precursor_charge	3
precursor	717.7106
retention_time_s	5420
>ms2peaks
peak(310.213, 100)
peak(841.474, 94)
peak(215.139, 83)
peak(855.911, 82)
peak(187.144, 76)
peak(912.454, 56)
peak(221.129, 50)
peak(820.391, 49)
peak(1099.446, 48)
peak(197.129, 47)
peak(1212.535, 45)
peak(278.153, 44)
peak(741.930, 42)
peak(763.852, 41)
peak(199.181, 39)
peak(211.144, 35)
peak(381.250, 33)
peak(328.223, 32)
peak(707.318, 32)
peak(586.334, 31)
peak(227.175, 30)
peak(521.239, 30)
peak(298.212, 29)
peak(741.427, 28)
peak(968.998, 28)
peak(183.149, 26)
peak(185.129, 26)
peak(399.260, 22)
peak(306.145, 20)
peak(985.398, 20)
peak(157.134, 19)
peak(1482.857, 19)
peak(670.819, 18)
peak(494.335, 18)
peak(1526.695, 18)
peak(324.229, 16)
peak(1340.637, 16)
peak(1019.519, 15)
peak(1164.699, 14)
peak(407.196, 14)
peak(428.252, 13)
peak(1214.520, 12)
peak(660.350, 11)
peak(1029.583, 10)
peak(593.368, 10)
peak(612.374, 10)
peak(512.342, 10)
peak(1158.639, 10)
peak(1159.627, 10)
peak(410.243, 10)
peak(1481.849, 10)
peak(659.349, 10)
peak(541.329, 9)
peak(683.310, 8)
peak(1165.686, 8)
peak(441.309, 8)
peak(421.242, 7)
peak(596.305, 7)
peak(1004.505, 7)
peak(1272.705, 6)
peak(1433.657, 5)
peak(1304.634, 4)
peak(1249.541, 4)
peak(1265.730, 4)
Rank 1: LTILALGEKLNDYWNEMK
Match confidence: 99%
Theoretical neutral mass: 2150.1082 Da
Precursor error: +0.8 ppm
Explained intensity: 64%
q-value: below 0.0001
Stretches of unproven order: G7-E8, N11-Y13, M17-K18
Matched peaks: {"157.134": "int(LA-CO)", "185.129": "int(LA)", "187.144": "a2", "197.129": "b2-H2O", "199.181": "int(IL-CO)", "215.139": "b2", "227.175": "int(IL)", "278.153": "y2", "298.212": "int(ILA)", "310.213": "b3-H2O", "328.223": "b3", "399.260": "int(TILA)", "407.196": "y3", "428.252": "int(LGEK)", "441.309": "b4", "494.335": "b5-H2O", "512.342": "b5", "521.239": "y4", "670.819": "y10^2", "707.318": "y5", "763.852": "y12^2", "820.391": "y13^2", "855.911": "y14^2", "912.454": "y15^2", "968.998": "y16^2", "1019.519": "y17^2", "1099.446": "y8", "1212.535": "y9", "1340.637": "y10", "1526.695": "y12"}

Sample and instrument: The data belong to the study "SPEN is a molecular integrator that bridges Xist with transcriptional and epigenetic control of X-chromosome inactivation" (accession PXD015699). The sample material stems from Mus musculus. Sample conditions: material: nuclear extract; extract: GFP-trap immunoprecipitate. The proteins underwent trypsin digestion. Mass spectrometer Q Exactive HF-X, fragmentation HCD.